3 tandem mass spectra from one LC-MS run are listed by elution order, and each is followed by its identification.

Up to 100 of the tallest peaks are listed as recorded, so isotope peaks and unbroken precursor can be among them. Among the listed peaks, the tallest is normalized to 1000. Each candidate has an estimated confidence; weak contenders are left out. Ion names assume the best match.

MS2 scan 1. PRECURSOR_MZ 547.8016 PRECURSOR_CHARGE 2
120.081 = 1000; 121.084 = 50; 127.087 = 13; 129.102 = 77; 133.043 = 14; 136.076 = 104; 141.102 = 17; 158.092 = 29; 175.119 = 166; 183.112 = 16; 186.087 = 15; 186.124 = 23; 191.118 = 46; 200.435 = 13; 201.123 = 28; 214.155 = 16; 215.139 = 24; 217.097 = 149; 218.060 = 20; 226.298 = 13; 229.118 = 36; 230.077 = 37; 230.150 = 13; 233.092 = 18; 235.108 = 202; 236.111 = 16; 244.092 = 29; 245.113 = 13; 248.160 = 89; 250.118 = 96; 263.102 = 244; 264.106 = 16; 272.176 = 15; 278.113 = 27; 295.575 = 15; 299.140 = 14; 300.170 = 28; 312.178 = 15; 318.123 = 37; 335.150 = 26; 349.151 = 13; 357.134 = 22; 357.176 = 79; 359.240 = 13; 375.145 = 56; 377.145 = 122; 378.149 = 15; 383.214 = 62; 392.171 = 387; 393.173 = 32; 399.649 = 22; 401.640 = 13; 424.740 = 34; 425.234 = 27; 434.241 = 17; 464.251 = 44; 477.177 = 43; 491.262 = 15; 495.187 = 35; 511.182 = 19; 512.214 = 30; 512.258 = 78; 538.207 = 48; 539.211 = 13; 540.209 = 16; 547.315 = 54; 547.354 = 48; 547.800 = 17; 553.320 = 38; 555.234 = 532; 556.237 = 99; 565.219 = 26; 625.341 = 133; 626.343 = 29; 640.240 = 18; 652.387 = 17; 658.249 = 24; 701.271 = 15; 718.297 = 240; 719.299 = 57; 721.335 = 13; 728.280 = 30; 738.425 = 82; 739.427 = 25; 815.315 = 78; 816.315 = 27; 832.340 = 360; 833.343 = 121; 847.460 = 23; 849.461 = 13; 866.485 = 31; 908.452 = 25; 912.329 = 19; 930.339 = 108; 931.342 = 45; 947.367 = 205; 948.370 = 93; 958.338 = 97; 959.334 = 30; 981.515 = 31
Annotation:
- y1-NH3, 158.09
- y1, 175.12
- a2, 201.12
- b2, 229.12
- y2, 312.18
- b3, 357.18
- y3, 383.21
- y7-H2O++, 424.74
- y7-NH3++, 425.23
- y8++, 491.26
- y4, 512.26
- precursor++, 547.80
- y5, 625.34
- y5 isotope, 626.34
- y6, 738.43
- y6 isotope, 739.43
- y7-NH3, 849.46
- y7, 866.49
- y8, 981.52
Proposed peptides:
1. LDQLLEAHR (high, 90%)
Protein match: homocitrate synthase (A0A0F7SHU4); Residues whose order the peaks leave open: none

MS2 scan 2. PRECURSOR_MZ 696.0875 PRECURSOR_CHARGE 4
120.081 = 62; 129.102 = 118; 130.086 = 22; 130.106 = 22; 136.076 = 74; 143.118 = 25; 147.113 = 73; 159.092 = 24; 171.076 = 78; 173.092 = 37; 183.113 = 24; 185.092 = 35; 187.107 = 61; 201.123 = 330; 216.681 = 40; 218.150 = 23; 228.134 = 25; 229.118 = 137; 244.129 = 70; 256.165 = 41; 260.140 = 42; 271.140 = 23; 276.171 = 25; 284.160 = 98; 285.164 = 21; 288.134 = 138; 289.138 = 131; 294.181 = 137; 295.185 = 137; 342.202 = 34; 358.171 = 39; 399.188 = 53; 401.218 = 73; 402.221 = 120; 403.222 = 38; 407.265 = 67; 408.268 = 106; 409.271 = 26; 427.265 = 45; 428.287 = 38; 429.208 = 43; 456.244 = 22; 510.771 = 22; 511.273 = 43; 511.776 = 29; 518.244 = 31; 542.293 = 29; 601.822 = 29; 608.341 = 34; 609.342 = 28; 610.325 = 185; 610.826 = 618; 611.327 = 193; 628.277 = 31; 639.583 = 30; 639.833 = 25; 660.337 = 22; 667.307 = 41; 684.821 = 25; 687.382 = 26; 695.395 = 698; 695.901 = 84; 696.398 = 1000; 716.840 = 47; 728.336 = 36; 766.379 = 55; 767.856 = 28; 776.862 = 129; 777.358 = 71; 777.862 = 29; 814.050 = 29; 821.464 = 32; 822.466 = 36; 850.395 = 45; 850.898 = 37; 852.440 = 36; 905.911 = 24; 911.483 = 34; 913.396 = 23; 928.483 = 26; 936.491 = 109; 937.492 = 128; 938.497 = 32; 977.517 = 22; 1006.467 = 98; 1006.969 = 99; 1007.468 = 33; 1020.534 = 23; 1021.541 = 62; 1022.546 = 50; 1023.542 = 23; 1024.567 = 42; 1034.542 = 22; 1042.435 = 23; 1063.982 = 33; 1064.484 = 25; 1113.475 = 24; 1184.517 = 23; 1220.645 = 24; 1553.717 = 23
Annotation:
- imm. F, 120.08
- y1-H2O, 129.10
- y1-NH3, 130.09
- y1-H2O isotope, 130.11
- y1, 147.11
- a2, 201.12
- y2, 218.15
- b2, 229.12
- internal-LAA, 256.17
- b3, 342.20
- internal-LAK[+114.0429], 427.27
- internal-AK[+114.0429]D, 429.21
- y15+++, 518.24
- internal-LAK[+114.0429]D, 542.29
- y12++, 628.28
- y13++, 684.82
- y14++, 728.34
- y15-H2O++, 767.86
- y15++, 776.86
- y15++ isotope, 777.36
- y15++ 2nd isotope, 777.86
- y22+++, 814.05
- y16++, 850.40
- y16++ isotope, 850.90
- y17-NH3++, 905.91
- y8, 913.40
- y19++, 1006.47
- y19++ isotope, 1006.97
- y19++ 2nd isotope, 1007.47
- y9, 1042.44
- y20++, 1063.98
- y20++ isotope, 1064.48
- y10, 1113.48
- y11, 1184.52
Proposed peptides:
1. DILAK[+114.0429]DPSQFPSLAAAESHC[+57.0215]SSHAK (very high, 99%)
Protein match: Peptidyl-prolyl cis-trans isomerase (A0A0F7SGR6); Residues whose order the peaks leave open: D1-I2, A4-K5, P7-Q9, S18-H23

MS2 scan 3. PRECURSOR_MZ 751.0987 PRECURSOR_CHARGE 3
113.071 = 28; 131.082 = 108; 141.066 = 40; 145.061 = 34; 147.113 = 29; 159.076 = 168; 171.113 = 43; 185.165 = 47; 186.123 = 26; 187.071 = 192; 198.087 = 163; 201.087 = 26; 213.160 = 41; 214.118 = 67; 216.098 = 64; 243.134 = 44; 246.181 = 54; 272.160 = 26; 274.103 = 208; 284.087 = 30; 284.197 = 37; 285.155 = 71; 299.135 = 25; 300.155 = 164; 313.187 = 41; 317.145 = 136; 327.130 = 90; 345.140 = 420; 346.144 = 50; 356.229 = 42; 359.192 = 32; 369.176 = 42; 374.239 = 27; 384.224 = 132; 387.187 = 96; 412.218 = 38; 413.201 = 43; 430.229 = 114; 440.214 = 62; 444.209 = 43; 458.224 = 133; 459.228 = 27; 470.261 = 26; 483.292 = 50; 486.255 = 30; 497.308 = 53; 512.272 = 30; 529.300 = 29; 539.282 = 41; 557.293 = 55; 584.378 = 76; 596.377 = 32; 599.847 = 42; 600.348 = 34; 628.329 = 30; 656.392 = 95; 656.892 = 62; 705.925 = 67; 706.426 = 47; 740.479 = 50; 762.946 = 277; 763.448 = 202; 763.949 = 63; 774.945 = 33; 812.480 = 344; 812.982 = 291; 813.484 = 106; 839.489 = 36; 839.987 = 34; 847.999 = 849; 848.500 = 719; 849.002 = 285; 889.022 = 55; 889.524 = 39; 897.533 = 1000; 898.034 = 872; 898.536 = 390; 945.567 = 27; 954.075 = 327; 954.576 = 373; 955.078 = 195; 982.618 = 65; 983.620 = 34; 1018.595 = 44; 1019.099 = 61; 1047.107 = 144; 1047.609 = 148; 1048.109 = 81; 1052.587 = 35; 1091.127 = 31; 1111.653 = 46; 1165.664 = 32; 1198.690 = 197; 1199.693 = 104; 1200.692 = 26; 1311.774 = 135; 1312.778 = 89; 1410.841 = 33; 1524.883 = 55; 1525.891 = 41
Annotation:
- a2, 131.08
- b2-H2O, 141.07
- internal-SG, 145.06
- y1, 147.11
- b2, 159.08
- internal-VA, 171.11
- internal-IV-CO, 185.17
- internal-VN-CO, 186.12
- internal-GE, 187.07
- b3-H2O, 198.09
- internal-IV, 213.16
- internal-VN, 214.12
- b3, 216.10
- internal-EI, 243.13
- y2, 246.18
- internal-SGE, 274.10
- internal-IVA, 284.20
- internal-AVN, 285.16
- internal-GEI, 300.16
- internal-VNV, 313.19
- a4, 317.15
- b4-H2O, 327.13
- b4, 345.14
- b4 isotope, 346.14
- y3-H2O, 356.23
- y3, 374.24
- internal-VAVN, 384.22
- internal-SGEI, 387.19
- a5, 430.23
- b5-H2O, 440.21
- b5, 458.22
- b5 isotope, 459.23
- a6, 529.30
- b6-H2O, 539.28
- b6, 557.29
- y5, 584.38
- y9++, 599.85
- y9++ isotope, 600.35
- b7, 628.33
- y10++, 656.39
- y10++ isotope, 656.89
- y11++, 705.93
- y11++ isotope, 706.43
- y6, 740.48
- y12++, 762.95
- y12++ isotope, 763.45
- y12++ 2nd isotope, 763.95
- y13++, 812.48
- y13++ isotope, 812.98
- y13++ 2nd isotope, 813.48
- y14-NH3++, 839.49
- y14-NH3++ isotope, 839.99
- y14++, 848.00
- y14++ isotope, 848.50
- y14++ 2nd isotope, 849.00
- y15-NH3++, 889.02
- y15-NH3++ isotope, 889.52
- y15++, 897.53
- y15++ isotope, 898.03
- y15++ 2nd isotope, 898.54
- y16-NH3++, 945.57
- y16++, 954.08
- y16++ isotope, 954.58
- y16++ 2nd isotope, 955.08
- y7, 982.62
- y7 isotope, 983.62
- y17++, 1018.60
- y17++ isotope, 1019.10
- y18++, 1047.11
- y18++ isotope, 1047.61
- y18++ 2nd isotope, 1048.11
- y8, 1111.65
- y9, 1198.69
- y9 isotope, 1199.69
- y9 2nd isotope, 1200.69
- y10, 1311.77
- y10 isotope, 1312.78
- y11, 1410.84
- y12, 1524.88
- y12 isotope, 1525.89
Proposed peptides:
1. ASGEIVAVNVISEK[+114.0429]RPLQVK (very high, 99%)
Protein match: 60s ribosomal protein l20 (A0A0F7SYB0); Residues whose order the peaks leave open: A1-S2, P16-L17

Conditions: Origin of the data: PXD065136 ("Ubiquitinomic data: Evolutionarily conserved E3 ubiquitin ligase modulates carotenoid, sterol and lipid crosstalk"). Sample: Phaffia rhodozyma. The study asks how the E3 ubiquitin ligase PTR1 regulates carotenoid, sterol and lipid metabolism in the astaxanthin-producing yeast Xanthophyllomyces dendrorhous. Ubiquitinated peptides from wild-type strain CBS 6938 cells were compared with those from a PTR1-disrupted mutant. The digesting enzyme was trypsin. Recorded with HCD fragmentation (instrument: Q Exactive HF-X).